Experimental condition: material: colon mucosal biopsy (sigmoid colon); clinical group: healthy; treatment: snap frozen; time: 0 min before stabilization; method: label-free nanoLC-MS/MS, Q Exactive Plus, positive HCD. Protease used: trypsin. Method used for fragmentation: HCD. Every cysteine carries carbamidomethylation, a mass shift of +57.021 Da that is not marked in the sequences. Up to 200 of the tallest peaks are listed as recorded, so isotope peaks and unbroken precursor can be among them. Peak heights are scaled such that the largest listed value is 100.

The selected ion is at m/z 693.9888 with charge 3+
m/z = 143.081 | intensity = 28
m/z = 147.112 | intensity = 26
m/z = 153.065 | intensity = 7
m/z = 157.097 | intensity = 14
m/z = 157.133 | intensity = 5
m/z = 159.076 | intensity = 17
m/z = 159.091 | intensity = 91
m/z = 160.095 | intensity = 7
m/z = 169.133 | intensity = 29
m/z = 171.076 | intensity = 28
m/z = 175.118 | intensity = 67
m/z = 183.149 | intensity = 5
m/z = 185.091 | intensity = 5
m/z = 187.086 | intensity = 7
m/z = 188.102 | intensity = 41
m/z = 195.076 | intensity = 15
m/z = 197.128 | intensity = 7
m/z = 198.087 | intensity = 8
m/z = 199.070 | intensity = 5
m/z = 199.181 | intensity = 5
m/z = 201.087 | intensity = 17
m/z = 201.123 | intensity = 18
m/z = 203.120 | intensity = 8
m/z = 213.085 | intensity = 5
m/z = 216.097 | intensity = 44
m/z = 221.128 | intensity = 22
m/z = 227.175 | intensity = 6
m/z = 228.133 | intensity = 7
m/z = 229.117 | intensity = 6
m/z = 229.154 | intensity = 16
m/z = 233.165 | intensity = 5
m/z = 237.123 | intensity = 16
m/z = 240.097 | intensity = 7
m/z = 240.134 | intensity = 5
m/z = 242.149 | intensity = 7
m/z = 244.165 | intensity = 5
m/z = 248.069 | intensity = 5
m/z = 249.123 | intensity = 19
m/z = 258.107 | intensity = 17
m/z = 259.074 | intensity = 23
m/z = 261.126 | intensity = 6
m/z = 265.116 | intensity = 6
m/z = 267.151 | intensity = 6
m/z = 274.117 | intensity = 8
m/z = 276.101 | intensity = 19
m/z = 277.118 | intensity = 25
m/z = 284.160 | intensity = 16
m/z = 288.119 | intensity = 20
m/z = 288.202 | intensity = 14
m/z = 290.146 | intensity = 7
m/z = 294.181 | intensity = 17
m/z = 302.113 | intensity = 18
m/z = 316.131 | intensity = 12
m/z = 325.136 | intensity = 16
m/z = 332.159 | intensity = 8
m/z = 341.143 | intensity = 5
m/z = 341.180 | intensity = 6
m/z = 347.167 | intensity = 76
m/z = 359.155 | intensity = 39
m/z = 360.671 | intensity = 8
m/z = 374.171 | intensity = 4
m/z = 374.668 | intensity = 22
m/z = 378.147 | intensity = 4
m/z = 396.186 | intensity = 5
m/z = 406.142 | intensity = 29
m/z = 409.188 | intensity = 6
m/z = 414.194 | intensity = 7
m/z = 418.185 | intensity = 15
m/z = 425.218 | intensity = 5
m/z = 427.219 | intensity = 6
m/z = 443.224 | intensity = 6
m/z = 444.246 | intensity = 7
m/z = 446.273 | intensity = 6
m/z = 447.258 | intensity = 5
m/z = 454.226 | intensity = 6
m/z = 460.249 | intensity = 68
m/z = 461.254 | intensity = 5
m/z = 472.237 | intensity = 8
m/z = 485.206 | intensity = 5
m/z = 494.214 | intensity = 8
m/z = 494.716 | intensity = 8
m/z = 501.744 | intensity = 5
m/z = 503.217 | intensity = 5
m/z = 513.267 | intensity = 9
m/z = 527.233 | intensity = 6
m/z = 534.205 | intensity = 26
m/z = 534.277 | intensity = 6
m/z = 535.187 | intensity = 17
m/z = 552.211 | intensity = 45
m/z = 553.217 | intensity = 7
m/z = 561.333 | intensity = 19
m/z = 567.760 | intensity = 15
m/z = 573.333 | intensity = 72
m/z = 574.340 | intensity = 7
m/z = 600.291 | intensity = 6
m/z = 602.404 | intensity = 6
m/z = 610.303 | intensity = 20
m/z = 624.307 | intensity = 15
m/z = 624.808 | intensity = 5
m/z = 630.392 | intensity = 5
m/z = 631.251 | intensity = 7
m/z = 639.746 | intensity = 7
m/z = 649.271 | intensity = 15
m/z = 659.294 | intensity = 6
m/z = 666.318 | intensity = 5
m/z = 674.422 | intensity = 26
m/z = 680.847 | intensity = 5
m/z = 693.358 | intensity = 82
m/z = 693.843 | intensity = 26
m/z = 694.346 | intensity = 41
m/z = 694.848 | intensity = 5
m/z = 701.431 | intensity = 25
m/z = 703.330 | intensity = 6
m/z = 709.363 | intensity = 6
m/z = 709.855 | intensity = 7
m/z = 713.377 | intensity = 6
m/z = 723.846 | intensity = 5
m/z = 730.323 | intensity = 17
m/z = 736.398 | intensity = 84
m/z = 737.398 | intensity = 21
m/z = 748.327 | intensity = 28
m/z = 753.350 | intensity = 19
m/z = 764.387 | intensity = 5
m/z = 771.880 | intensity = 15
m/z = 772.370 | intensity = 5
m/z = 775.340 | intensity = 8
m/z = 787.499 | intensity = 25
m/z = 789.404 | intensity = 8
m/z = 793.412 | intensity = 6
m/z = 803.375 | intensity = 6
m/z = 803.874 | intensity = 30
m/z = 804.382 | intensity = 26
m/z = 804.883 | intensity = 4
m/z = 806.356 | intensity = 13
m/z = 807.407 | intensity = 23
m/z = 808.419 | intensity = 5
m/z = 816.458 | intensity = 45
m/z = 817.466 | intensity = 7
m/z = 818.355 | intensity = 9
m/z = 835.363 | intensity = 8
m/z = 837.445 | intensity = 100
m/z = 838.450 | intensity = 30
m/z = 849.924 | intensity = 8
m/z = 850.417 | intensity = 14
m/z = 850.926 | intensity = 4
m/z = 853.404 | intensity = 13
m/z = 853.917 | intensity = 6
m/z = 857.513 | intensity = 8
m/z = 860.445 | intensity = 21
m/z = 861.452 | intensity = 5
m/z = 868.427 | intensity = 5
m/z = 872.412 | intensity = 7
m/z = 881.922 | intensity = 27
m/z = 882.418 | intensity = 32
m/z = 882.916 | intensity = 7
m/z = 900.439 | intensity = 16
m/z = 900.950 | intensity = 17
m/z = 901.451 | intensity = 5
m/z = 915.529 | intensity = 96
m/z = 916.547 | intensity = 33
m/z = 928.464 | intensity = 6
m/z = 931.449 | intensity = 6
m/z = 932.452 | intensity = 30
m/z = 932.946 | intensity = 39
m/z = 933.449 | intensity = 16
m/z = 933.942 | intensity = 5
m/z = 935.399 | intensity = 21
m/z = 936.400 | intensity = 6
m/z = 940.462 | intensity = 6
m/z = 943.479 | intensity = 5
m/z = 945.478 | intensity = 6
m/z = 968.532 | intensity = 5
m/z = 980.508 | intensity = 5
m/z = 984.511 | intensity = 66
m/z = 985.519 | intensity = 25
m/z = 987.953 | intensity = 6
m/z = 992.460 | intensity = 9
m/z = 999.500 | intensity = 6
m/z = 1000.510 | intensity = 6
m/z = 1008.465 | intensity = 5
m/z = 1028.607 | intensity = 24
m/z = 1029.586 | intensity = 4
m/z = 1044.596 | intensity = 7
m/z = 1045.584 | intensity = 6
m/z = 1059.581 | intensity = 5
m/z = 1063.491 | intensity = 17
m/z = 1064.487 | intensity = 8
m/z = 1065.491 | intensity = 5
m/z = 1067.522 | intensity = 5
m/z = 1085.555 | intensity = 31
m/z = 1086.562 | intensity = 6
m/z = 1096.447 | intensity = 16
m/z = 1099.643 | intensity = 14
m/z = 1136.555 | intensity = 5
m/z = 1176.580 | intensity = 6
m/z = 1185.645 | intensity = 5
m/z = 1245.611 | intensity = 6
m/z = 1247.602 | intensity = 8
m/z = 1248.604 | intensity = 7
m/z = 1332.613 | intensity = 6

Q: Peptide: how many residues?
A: 17 amino acid residues.

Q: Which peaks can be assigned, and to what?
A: 175.118 [y1 +R], 290.146 [y2 +D], 347.167 [y3 +G], 460.249 [y4 +L], 573.333 [y5 +L], 736.398 [y6 +Y], 837.445 [y7 +T], 984.511 [y8 +F], 1085.555 [y9 +T], 1332.613 [y11 +SC], 276.101 [b2 +QM[Oxidation]], 552.211 [b4 +FE], 748.327 [b6 +PV], 835.363 [b7 +S], 1096.447 [b9 +CT], 443.224 [y4-NH3], 534.277 [y9-H2O++], 259.074 [b2-NH3], 406.142 [b3-NH3], 534.205 [b4-H2O], 535.187 [b4-NH3], 631.251 [b5-H2O], 730.323 [b6-H2O], 284.160 [PVS internal], 374.171 [FEP internal], 447.258 [YLLG internal], 461.254 [y4 iso1], 553.217 [b4 iso1], 574.340 [y5 iso1], 737.398 [y6 iso1], 838.450 [y7 iso1], 985.519 [y8 iso1], 1086.562 [y9 iso1]

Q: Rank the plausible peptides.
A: QM[Oxidation]FEPVSCTFTYLLGDR - confident

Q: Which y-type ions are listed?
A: y1, y2, y3, y4, y5, y6, y7, y8, y9 and y11.

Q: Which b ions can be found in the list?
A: b2, b4, b6, b7 and b9.

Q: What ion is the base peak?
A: m/z 837.445 = y7; the last 7 residues (TYLLGDR), charge 1+.

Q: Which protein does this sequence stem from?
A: Persulfide dioxygenase ETHE1, mitochondrial (ETHE1, O95571), residues 27 to 43.